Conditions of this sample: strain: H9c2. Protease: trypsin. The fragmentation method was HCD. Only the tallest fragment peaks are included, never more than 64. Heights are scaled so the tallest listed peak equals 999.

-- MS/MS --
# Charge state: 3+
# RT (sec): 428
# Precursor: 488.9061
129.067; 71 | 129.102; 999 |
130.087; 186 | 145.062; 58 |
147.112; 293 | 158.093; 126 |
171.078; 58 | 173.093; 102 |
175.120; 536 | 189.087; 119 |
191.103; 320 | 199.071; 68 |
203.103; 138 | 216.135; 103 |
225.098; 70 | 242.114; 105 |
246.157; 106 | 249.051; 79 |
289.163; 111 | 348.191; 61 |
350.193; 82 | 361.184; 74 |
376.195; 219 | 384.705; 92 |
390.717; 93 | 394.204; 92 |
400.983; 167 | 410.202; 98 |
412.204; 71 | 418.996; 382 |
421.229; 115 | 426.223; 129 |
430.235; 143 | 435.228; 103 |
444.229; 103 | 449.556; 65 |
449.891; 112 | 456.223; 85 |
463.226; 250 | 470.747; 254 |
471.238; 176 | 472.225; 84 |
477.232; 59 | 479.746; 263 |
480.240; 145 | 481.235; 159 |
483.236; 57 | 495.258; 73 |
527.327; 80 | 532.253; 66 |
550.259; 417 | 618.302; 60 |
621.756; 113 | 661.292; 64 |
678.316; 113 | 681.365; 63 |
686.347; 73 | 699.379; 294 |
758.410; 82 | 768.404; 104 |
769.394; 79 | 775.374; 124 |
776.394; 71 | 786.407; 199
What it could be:
  SKVQQDTQSSGGSR - 0.98
Elemental formula: C56H97N21O25
Calculated monoisotopic mass: 1463.6964 Da
Error: +0.0 ppm
Intensity explained: 22%
Order not fixed by the main ion series: S1-K2, V3-D6, G11-S13
Interpreted peaks: 175.12 y1, 550.26 y6, 463.23 y5, 376.20 y4, 158.09 y1-NH3, 678.32 y7, 216.14 b2, 394.20 b7++, 686.35 b6, 532.25 y6-H2O, 661.29 y7-NH3, 483.24 parent-NH3+++